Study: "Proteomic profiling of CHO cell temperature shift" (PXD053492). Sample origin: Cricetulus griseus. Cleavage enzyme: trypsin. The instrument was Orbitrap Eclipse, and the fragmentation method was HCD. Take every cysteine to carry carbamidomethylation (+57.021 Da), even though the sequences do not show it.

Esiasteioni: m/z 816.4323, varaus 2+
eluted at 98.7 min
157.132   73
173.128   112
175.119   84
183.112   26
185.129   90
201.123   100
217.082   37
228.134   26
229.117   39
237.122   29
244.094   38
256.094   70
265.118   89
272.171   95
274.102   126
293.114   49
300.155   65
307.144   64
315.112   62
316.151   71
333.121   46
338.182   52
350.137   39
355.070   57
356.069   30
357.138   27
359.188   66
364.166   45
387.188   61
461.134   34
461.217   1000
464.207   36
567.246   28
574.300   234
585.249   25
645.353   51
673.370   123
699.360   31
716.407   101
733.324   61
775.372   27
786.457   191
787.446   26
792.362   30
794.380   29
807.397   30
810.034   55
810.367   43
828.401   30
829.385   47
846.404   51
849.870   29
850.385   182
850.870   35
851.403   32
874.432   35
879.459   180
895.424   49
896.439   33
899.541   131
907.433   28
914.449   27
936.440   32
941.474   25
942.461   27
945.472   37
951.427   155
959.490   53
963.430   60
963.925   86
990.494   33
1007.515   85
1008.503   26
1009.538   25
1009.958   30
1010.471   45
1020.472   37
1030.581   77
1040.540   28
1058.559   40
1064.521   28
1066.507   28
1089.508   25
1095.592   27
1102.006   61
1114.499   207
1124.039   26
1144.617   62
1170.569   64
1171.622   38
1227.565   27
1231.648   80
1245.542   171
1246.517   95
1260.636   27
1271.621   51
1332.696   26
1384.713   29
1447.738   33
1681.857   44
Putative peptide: IADTSNMLLVIPGCK
Probability correct: 90%
Molecular formula: C70H122N18O22S2
Precursor error: +4.8 ppm
Intensity explained: 41%
Bonds covered: 12 of 14
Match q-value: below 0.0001
Protein: Sister chromatid cohesion protein DCC1 (LOC118237659, A0A9J7GJK9)
Residues: 179-193
Order not fixed by the main ion series: I1-A2, C14-K15
Annotated peaks: 157.13 (a2) | 185.13 (b2) | 300.16 (b3) | 307.14 (y2) | 315.11 (internal PGC) | 333.12 (internal SNM) | 364.17 (y3) | 461.22 (y4) | 574.30 (y5) | 585.25 (b6-NH3) | 673.37 (y6) | 733.32 (b7) | 786.46 (y7) | 828.40 (b8-H2O) | 829.39 (b8-NH3) | 846.40 (b8) | 899.54 (y8) | 941.47 (b9-H2O) | 942.46 (b9-NH3) | 959.49 (b9) | 1030.58 (y9) | 1040.54 (b10-H2O) | 1058.56 (b10) | 1144.62 (y10) | 1231.65 (y11) | 1332.70 (y12) | 1447.74 (y13)